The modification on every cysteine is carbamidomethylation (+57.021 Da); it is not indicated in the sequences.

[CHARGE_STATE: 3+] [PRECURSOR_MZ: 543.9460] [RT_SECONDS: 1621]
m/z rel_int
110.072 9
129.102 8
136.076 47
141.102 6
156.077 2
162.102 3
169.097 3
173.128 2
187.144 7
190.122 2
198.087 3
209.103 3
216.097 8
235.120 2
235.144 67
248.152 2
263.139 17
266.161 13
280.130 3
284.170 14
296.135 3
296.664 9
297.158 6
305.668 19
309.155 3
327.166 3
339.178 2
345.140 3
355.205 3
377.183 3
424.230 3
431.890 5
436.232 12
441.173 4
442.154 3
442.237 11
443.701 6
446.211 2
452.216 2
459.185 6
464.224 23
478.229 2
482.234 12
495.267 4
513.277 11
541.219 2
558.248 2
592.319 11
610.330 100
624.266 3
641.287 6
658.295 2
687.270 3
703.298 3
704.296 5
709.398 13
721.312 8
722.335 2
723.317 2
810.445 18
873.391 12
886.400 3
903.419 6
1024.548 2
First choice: YVNTENVTVPASAHK (near certain, 99%)
Error: +0.2 ppm; Explained intensity: 79%; Bonds covered: 11 of 14; From protein: Fibroblast growth factor receptor substrate 2 (FRS2, Q8WU20); Organism: Homo sapiens; Neutral mass: 1628.816 Da
Marked peaks: 110.072 -> immonium H | 129.102 -> y1-H2O | 136.076 -> immonium Y | 141.102 -> int(PA-CO) | 169.097 -> int(PA) | 198.087 -> int(NT-H2O) | 209.103 -> int(AH) | 216.097 -> int(NT) | 235.144 -> a2 | 263.139 -> b2 | 266.161 -> y2-H2O | 284.170 -> y2 | 296.135 -> int(SAH) | 296.664 -> y6-H2O++ | 297.158 -> y6-NH3++ | 305.668 -> y6++ | 327.166 -> int(PASA) | 345.140 -> int(NTE) | 355.205 -> y3 | 377.183 -> b3 | 424.230 -> y4-H2O | 442.237 -> y4 | 459.185 -> int(NTEN) | 464.224 -> int(PASAH) | 478.229 -> b4 | 495.267 -> y5-H2O | 513.277 -> y5 | 592.319 -> y6-H2O | 610.330 -> y6 | 703.298 -> b6-H2O | 709.398 -> y7 | 721.312 -> b6 | 810.445 -> y8 | 903.419 -> b8-H2O

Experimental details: The sample was prepared from Homo sapiens. Fragmentation used: HCD.